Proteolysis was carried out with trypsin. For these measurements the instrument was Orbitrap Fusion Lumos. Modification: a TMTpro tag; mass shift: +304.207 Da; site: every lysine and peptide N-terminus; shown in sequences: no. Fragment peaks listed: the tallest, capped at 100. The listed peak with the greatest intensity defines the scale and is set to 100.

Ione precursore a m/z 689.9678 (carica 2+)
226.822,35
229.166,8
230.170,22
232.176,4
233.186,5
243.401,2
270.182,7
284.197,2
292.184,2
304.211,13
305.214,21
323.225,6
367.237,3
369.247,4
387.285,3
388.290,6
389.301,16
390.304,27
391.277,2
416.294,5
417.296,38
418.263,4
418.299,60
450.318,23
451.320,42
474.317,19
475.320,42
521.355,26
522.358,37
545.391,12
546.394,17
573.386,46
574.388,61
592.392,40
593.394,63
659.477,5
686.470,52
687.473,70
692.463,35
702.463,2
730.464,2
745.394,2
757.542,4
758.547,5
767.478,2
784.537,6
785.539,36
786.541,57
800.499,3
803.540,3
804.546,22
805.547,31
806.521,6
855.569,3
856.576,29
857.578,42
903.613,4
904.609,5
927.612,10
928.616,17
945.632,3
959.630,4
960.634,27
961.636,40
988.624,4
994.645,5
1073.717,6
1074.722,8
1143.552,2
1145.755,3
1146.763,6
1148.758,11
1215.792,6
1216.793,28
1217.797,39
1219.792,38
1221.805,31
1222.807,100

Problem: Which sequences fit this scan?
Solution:
- IGVLVAAK: 0.99

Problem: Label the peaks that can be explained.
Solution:
internal GVL: 270.182
internal LVA: 284.197
whole tag: 305.214
internal GVLV: 369.247
a1: 390.304
b1: 418.299
y1: 451.320
b2: 475.320
y2: 522.358
a3: 546.394
b3: 574.388
y3: 593.394
a4: 659.477
b4: 687.473
y4: 692.463
a5: 758.547
b5: 786.541
y5: 805.547
b6: 857.578
y6: 904.609
b7: 928.616
y7: 961.636